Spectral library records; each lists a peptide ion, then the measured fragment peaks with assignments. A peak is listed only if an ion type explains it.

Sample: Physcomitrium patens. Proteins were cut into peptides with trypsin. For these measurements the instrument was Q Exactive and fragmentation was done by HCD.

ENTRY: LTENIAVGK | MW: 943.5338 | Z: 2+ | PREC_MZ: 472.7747
Peak m/z    norm. int.  annotation
102.0552    24          Imm-E
129.1021    82          y(1)-H2O+
130.0860    29          y(1)-NH3+
147.1125    33          y(1)+
186.1240    17          y(2)-H2O+
187.1075    15          y(2)-NH3+
187.1441    100         a(2)+
197.1281    45          b(2)-H2O+
204.1344    96          y(2)+
215.1391    46          b(2)+
228.1334    15          int AVG
299.1716    20          int NIA
303.2014    40          y(3)+
339.1665    19          int ENI-H2O
357.1746    15          int ENI
374.2420    49          y(4)+
428.2119    20          int ENIA
487.3259    19          y(5)+
601.3663    41          y(6)+
730.4120    74          y(7)+
831.4615    65          y(8)+
//
Assignment confidence: 99%

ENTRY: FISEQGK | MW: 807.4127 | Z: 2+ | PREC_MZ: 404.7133
Peak m/z    norm. int.  annotation
101.0714    6           Imm-Q
102.0551    2           Imm-E
120.0809    100         Imm-F
129.1023    22          y(1)-H2O+
130.0862    6           y(1)-NH3+
147.1131    11          y(1)+
158.0928    3           int QG-CO
186.0878    2           int QG
186.1237    4           y(2)-H2O+
187.1078    6           y(2)-NH3+
204.1345    20          y(2)+
217.0818    2           int SE
233.1649    63          a(2)+
243.1476    2           b(2)-H2O+
261.1599    5           b(2)+
314.1819    7           y(3)-H2O+
315.1653    14          y(3)-NH3+
332.1927    9           y(3)+
402.1594    3           int SEQG
461.2340    2           y(4)+
548.2678    69          y(5)+
661.3472    10          y(6)+
//
Assignment confidence: 99%

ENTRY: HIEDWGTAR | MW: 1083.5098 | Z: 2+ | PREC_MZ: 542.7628
Peak m/z    norm. int.  annotation
110.0717    100         Imm-H
175.1190    11          y(1)+
223.1549    80          a(2)+
251.1490    33          b(2)+
590.3010    30          y(5)+
834.3680    33          y(7)+
947.4482    24          y(8)+
//
Assignment confidence: 95%

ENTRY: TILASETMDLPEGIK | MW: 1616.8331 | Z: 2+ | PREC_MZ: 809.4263
Peak m/z    norm. int.  annotation
187.1440    100         a(2)+
197.1287    7           b(2)-H2O+
215.1390    70          b(2)+
317.2172    6           y(3)+
328.2216    21          b(3)+
399.2599    11          b(4)+
543.3127    34          y(5)+
656.3967    22          y(6)+
771.4185    7           y(7)+
902.4688    11          y(8)+
1003.5110   25          y(9)+
1132.5619   11          y(10)+
1219.5847   29          y(11)+
1290.6169   16          y(12)+
1403.6985   12          y(13)+
//
Assignment confidence: 99%

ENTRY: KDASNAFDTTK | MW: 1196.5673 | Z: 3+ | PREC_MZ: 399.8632
Peak m/z    norm. int.  annotation
120.0809    100         Imm-F
129.1025    27          y(1)-H2O+
130.0864    13          y(1)-NH3+
147.1128    15          y(1)+
226.1182    9           b(2)-H2O+
248.1610    24          y(2)+
349.2077    19          y(3)+
384.1899    7           b(4)-H2O+
446.2207    6           y(4)-H2O+
464.2340    32          y(4)+
499.2135    12          b(5)-NH3+
516.2396    12          b(5)+
570.2491    14          b(6)-NH3+
587.2768    11          b(6)+
611.3043    21          y(5)+
//
Assignment confidence: 99%